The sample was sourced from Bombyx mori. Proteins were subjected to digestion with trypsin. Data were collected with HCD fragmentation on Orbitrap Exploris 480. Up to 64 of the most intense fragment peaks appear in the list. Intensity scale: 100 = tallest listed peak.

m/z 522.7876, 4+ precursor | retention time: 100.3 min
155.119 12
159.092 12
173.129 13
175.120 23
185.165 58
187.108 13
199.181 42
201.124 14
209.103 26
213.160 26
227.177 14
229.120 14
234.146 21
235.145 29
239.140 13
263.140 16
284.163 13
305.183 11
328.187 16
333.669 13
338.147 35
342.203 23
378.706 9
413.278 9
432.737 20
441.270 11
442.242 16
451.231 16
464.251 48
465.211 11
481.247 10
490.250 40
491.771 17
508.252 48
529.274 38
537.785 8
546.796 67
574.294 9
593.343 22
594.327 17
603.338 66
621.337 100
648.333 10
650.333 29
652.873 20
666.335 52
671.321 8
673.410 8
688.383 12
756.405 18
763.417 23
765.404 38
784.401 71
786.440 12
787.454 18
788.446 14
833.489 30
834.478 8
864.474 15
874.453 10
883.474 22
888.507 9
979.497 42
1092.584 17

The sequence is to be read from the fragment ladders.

With a charge of 4+, the precursor at m/z 522.7876 amounts to 2087.121 Da as a neutral molecule.

y ladder from the C-terminus, baseline water + proton = 19.018:
y2 234.146: +215.128 = possibly K + S (order not shown)
y3 305.183: +71.037 = A
y4 442.242: +137.059 = H
y5 529.274: +87.032 = S
y6 666.335: +137.061 = H
y7 765.404: +99.069 = V
y8 864.474: +99.070 = V
y9 979.497: +115.023 = D
y10 1092.584: +113.087 = L/I
Subtracting the last y ion from MH+: 995.54 = a gap, not read here

Starting from a proton (1.007), the b series reads from the N-terminus:
b2 209.103: +208.096 = possibly A + H (order not shown)
b3 338.147: +129.044 = E
b4 451.231: +113.084 = L/I
b5 508.252: +57.021 = G
b6 621.337: +113.085 = L/I
b7 784.401: +163.064 = Y
b8 883.474: +99.073 = V

Given the precursor mass, the b ion at 883.474 and the y ion at 1092.584 break bonds that are 113.08 apart: L/I

Combined: <208.096>ELGLYVLLDVVHSHA<215.128>. These steps give only the mass of each gap. Read L as L or I.

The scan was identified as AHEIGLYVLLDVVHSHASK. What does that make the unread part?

208.096 Da is AH, whose residues add up to 208.096.
215.128 Da is SK, whose residues add up to 215.127.
Its calculated mass is 2087.116 Da, and the precursor gives 2087.121.

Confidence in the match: 99%
Interpreted peaks:
  185.17 int. VL-CO
  199.18 int. LL-CO
  201.12 int. LD-CO
  209.10 b2
  213.16 int. VL
  227.18 int. LL
  229.12 int. LD
  234.15 y2
  235.15 int. YV-CO
  263.14 int. YV
  305.18 y3
  328.19 int. LDV
  333.67 y6(2+)
  338.15 b3
  342.20 int. LLD
  432.74 y8(2+)
  441.27 int. VLLD
  442.24 y4
  451.23 b4
  481.25 y9-H2O(2+)
  490.25 y9(2+)
  508.25 b5
  529.27 y5
  537.79 y10-H2O(2+)
  546.80 y10(2+)
  593.34 a6
  594.33 y11-H2O(2+)
  603.34 y11(2+)
  621.34 b6
  652.87 y12(2+)
  666.34 y6
  756.41 a7
  765.40 y7
  784.40 b7
  864.47 y8
  883.47 b8
  979.50 y9
  1092.58 y10